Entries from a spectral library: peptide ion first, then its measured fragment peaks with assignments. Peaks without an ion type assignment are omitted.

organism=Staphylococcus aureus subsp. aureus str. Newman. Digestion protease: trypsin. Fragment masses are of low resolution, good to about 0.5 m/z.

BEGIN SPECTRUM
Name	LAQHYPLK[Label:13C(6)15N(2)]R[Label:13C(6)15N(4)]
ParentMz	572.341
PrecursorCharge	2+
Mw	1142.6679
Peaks
	313.29 87 [b3]
	321.28 126 [y2]
	416.52 260 [y6++ or y3-H2O]
	515.99 403 [y8++]
	531.47 596 [y4]
	563.62 999 [p-H2O++]
	613.50 242 [b5]
	614.42 69 [b5 isotope]
	694.53 588 [y5]
	695.57 88 [y5 isotope]
	710.61 122 [b6]
	831.55 482 [y6]
	832.66 119 [y6 isotope]
END SPECTRUM
ID confidence: confident

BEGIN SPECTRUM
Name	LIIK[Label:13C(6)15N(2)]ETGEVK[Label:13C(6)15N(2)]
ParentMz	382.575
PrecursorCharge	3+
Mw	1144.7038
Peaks
	137.08 30 [y1-H2O]
	155.13 33 [y1]
	199.16 157 [a2]
	227.19 80 [b2]
	254.22 25 [y2]
	344.97 215 [b6-H2O++ or y9+++]
	365.29 154 [y3-H2O]
	373.42 200 [b7-H2O++]
	451.24 94 [y8-H2O++]
	460.21 999 [y8++]
	476.34 55 [b4]
	516.71 188 [y9++]
	670.42 33 [y6]
END SPECTRUM
ID confidence: probable

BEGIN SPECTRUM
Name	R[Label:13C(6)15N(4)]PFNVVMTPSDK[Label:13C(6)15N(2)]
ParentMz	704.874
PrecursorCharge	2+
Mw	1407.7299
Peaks
	270.13 51 [y2]
	357.26 36 [y3]
	393.26 19 [b3-H2O]
	436.29 83 [y4-H2O]
	454.27 319 [y4]
	455.28 28 [y4 isotope]
	537.37 43 [y5-H2O]
	555.18 95 [y5]
	596.37 49 [a5]
	624.52 57 [b5]
	695.76 999 [p-H2O++]
	723.51 143 [b6]
	785.50 33 [y7]
	826.52 61 [a7]
	836.58 28 [b7-H2O]
	854.54 243 [b7]
	855.54 40 [b7 isotope]
	927.62 129 [a8]
	937.59 170 [b8-H2O]
	955.60 698 [b8]
	1052.65 149 [b9]
	1053.69 57 [b9 isotope]
	1139.74 67 [b10]
	1145.77 22 [y10]
	1236.68 29 [b11-H2O]
	1242.73 74 [y11]
	1243.68 11 [y11 isotope]
	1254.75 206 [b11]
	1255.78 52 [b11 isotope]
END SPECTRUM
ID confidence: confident

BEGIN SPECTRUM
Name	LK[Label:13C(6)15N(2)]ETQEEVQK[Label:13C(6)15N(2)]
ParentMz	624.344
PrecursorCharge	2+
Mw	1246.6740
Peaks
	250.22 101 [b2]
	266.21 39 [y2-NH3]
	283.19 49 [y2]
	361.28 22 [b3-H2O]
	379.26 123 [b3]
	382.33 80 [y3]
	511.33 80 [y4]
	567.73 451 [y9++]
	615.22 595 [p-H2O++]
	640.47 97 [y5]
	737.38 67 [b6]
	750.53 24 [y6-H2O]
	751.39 57 [y6-NH3]
	768.46 117 [y6]
	848.51 28 [b7-H2O]
	852.52 22 [y7-NH3]
	866.49 105 [b7]
	867.49 15 [b7 isotope]
	869.51 455 [y7]
	870.49 55 [y7 isotope]
	947.48 29 [b8-H2O]
	965.65 159 [b8]
	966.62 26 [b8 isotope]
	980.51 163 [y8-H2O]
	998.53 999 [y8]
	999.58 155 [y8 isotope]
	1093.68 160 [b9]
	1094.67 47 [b9 isotope]
END SPECTRUM
ID confidence: confident